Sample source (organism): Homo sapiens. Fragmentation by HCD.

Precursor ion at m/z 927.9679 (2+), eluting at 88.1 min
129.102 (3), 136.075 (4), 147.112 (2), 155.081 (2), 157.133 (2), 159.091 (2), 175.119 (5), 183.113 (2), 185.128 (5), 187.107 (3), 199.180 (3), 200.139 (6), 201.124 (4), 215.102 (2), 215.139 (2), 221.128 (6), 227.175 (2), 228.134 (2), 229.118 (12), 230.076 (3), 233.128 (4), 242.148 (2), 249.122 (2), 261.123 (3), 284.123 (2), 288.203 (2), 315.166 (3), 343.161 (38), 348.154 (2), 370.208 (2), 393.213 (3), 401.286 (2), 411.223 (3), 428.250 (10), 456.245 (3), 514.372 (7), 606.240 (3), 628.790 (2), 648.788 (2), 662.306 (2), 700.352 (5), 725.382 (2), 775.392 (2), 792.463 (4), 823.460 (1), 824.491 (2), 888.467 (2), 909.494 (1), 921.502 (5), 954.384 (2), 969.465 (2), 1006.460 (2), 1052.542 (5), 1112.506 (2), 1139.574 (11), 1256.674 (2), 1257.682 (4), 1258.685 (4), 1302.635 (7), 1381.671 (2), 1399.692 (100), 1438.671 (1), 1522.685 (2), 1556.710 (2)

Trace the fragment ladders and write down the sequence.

The precursor ion (m/z 927.9679, charge 2+) has a neutral mass of 1853.921 Da.

y fragments, read from the C-terminus, starting with one water and one proton (19.018):
y1 175.119: +156.101 = R
y2 288.203: +113.084 = L/I
y3 401.286: +113.083 = L/I
y4 514.372: +113.086 = L/I
y6 792.463: +278.091 = a gap, perhaps D + Y, or F + M, or M + M(+15.99)
y7 921.502: +129.039 = E
y8 1052.542: +131.040 = M
y9 1139.574: +87.032 = S
y10 1302.635: +163.061 = Y
y11 1399.692: +97.057 = P
End of the y ladder to MH+: 455.24 = residues left unassigned

b ladder as read from the N-terminus, with a proton (1.007) as the base:
b2 229.118: +228.111 = a gap, perhaps D + L/I, or E + V, or M + P
b3 343.161: +114.043 = N
b4 456.245: +113.084 = L/I

These steps get as far as [228.111 Da]NLPYSME[278.091 Da]LLLR, leaving the gaps open. I and L are not distinguished.

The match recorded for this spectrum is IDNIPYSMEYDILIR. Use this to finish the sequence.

ID accounts for the 228.111 gap (calc. 228.111).
YD accounts for the 278.091 gap (calc. 278.090).
Its calculated mass is 1853.923 Da, and the precursor gives 1853.921.

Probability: 99%
Interpreted peaks:
imm Y: 136.075
y1: 175.119
internal IL-CO: 199.180
internal NI-CO: 200.139
a2: 201.124
internal IL: 227.175
internal NI: 228.134
b2: 229.118
internal DN: 230.076
internal PY-CO: 233.128
internal PY: 261.123
y2: 288.203
a3: 315.166
b3: 343.161
internal PYS: 348.154
y3: 401.286
a4: 428.250
b4: 456.245
y4: 514.372
y11^2+: 700.352
y6: 792.463
y7: 921.502
y8: 1052.542
y9: 1139.574
y10: 1302.635
y11-H2O: 1381.671
y11: 1399.692